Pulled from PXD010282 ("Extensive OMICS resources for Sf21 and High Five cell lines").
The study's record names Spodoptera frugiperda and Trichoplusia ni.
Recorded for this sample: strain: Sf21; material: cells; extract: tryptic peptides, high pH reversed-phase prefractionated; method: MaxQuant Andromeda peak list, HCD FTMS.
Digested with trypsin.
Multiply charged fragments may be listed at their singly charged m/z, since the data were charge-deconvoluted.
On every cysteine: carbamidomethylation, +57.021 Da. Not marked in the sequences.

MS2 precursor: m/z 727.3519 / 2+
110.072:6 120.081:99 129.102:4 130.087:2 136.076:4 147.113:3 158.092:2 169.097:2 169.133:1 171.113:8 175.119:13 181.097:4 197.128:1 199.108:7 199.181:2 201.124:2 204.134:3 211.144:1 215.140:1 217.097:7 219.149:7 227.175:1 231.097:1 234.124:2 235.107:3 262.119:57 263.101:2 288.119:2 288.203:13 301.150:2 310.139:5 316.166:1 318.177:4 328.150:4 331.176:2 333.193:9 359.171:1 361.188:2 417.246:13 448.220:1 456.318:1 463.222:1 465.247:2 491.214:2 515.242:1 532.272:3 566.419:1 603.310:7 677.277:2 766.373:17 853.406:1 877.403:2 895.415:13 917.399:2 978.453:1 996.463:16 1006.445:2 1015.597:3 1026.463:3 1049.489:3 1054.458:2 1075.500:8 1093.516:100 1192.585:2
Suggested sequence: GGFVPTEYADELR - 99%
Calculated mass: 1452.6885 Da
Intensity explained: 84%
Bonds covered: 10 of 12
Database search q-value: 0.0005
Measured neutral mass: 1452.689 Da
Order not fixed by the main ion series: G1-F3
Fragment ions: 1093.516: y9, 120.081: Imm-F, 262.119: b3, 766.373: y6, 996.463: y8, 895.415: y7, 417.246: y3, 288.203: y2, 175.119: y1, 333.193: a4, 171.113: int. PT-CO, 1075.500: y9-H2O, 199.108: int. PT, 603.310: y5, 310.139: int. PTE-H2O, 328.150: int. PTE, 136.076: Imm-Y, 181.097: int. PT-H2O, 532.272: y4, 235.107: int. YA, 234.124: a3, 877.403: y7-H2O, 361.188: b4, 677.277: int. PTEYAD, 1192.585: y10, 158.092: y1-NH3, 491.214: int. PTEY, 978.453: y8-H2O, 231.097: int. TE, 197.128: int. VP, 169.133: int. VP-CO, 515.242: y4-NH3